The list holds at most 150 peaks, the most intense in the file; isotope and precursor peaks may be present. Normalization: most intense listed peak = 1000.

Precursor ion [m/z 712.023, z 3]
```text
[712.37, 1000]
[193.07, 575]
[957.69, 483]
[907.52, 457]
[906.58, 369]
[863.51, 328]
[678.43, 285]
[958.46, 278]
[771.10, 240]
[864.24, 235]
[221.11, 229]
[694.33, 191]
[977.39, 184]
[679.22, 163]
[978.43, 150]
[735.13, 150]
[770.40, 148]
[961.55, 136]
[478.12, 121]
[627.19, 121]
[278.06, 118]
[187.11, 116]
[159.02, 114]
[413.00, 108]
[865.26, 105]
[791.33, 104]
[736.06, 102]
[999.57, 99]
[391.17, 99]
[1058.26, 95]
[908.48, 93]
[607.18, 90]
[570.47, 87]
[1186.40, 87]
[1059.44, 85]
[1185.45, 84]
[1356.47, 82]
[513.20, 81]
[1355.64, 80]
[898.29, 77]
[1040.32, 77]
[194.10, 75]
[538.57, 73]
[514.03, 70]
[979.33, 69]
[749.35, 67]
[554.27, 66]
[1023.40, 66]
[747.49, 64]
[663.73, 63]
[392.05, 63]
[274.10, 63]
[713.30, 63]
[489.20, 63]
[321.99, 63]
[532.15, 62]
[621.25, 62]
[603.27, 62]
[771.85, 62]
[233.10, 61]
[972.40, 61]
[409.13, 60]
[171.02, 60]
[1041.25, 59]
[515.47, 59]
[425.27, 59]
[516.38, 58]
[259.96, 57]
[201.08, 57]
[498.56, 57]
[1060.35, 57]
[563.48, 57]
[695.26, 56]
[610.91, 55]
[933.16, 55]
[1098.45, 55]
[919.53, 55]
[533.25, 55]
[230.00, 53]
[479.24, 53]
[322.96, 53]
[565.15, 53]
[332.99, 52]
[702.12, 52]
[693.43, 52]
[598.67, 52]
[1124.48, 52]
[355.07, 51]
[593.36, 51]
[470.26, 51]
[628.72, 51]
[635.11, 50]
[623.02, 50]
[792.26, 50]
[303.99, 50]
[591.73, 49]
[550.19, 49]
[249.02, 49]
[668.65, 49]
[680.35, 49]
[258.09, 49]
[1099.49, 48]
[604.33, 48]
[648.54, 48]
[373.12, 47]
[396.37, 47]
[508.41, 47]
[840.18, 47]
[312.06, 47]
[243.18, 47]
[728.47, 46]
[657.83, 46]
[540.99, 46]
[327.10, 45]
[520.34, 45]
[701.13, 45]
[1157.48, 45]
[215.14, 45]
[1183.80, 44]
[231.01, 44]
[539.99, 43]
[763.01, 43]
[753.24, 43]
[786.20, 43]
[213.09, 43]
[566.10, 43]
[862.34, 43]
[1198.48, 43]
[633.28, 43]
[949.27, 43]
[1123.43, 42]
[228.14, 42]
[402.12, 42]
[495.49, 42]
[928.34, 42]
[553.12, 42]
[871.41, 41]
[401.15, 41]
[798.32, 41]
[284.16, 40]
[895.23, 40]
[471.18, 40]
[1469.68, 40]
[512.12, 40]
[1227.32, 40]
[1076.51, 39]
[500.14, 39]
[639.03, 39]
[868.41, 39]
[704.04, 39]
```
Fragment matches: a2 193.07; y18++ 957.69; y16++ 863.51; y6 or y13++ 678.43; b2 221.11; y14++ 735.13; y15++ 770.40; y4 478.12; y2 278.06; imm. W 159.02; y7 791.33; y9 999.57; y3 391.17; y5 607.18; y11 1185.45; y13 isotope 1356.47; y13 1355.64; b3 321.99; b4 409.13; y10 1098.45; y4 isotope 479.24; y11++ 593.36; y7 isotope 792.26; y10 isotope 1099.49; y7++ 396.37; y8 928.34
Best hit: GYTSWAIGLSVADLAESIMK and a sodium ion in place of a proton (+21.982 Da), position not fixed by the fragments - 0.90
Precursor neutral mass: 2133.047 Da

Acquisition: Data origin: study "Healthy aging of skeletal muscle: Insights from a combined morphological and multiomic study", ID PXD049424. Species: Homo sapiens. Conditions of this sample: material: skeletal muscle biopsy; clinical group: healthy (no neuromuscular disorder); extract: whole tissue protein lysate, tryptic digest. The proteins were cleaved with trypsin. MS/MS on Orbitrap Fusion Lumos, fragmentation by HCD. Low-resolution MS/MS; allow 0.5 m/z on fragment masses.